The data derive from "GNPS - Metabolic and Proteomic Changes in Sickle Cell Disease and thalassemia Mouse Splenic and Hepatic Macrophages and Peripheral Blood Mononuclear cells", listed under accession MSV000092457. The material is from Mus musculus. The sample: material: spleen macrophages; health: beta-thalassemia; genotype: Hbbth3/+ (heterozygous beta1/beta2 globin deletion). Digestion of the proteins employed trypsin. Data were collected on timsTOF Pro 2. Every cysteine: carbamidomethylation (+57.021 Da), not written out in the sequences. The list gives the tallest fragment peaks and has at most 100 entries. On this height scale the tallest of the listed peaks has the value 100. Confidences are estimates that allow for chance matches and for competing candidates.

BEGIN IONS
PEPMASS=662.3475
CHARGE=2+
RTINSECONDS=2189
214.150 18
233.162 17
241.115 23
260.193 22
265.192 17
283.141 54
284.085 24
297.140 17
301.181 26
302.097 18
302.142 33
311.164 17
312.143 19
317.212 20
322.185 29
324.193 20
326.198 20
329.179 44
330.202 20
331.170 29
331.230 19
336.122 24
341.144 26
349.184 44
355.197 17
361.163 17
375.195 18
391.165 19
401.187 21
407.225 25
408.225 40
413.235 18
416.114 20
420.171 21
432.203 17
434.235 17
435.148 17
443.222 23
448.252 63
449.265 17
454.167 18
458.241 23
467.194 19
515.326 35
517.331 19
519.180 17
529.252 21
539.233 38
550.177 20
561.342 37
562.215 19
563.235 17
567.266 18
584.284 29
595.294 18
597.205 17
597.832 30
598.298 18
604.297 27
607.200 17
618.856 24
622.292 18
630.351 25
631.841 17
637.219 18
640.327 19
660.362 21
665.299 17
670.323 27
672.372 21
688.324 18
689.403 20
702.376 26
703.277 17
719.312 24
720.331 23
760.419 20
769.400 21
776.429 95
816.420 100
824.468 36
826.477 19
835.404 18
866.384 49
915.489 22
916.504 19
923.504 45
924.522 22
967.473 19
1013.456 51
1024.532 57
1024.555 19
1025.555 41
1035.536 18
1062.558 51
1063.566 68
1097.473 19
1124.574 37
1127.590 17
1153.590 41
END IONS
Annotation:
y2 +W[Oxidation]K	349.184
y3 +V	448.252
y4 +L	561.342
y5 +Q	689.403
y6 +S	776.429
y7 +F	923.504
y8 +T	1024.555
y9 +E	1153.590
y5-NH3	672.372
Interpretation: GLETFSQLVW[Oxidation]K
Certainty: weak